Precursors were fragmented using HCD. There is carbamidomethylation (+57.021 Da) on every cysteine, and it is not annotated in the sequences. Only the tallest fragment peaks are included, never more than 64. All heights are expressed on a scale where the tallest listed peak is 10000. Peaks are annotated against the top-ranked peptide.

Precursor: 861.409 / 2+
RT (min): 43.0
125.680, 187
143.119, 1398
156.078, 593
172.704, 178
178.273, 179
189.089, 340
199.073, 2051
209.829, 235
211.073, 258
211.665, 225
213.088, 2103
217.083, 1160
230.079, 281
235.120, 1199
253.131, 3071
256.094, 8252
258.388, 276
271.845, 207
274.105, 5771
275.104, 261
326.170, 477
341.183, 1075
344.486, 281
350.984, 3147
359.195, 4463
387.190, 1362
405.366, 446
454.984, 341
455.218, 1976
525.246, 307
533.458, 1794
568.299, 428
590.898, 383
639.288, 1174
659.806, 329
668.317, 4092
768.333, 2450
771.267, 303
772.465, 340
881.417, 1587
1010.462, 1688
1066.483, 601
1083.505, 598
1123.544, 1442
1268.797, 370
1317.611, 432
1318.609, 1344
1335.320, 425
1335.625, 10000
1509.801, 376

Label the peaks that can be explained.
156.078 y1 +H, 253.131 y2 +P, 525.246 y5 +NGT, 639.288 y6 +N, 768.333 y7 +E, 881.417 y8 +I, 1010.462 y9 +E, 1123.544 y10 +I, 1335.625 y12 +PD, 668.317 y12 2+, 217.083 b2 +DT, 274.105 b3 +G, 387.190 b4 +I, 235.120 y2-H2O, 1317.611 y12-H2O, 1318.609 y12-NH3, 659.806 y12-NH3 2+, 199.073 b2-H2O, 256.094 b3-H2O, 189.089 a2, 359.195 a4, 213.088 internal PD, 455.218 internal PDIE, 568.299 internal PDIEI

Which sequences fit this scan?
DTGIPDIEIENNGTPH
Match probability: 99%

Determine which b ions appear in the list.
b2, b3 and b4.

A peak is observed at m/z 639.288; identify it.
The peak at m/z 639.288 is the ion y6, which here means the last 6 residues (NNGTPH), charge 1+.

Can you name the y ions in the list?
y1, y2, y5, y6, y7, y8, y9, y10 and y12.

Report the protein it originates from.
Dachshund homolog 2 (DACH2, Q96NX9), residues 562 to 577.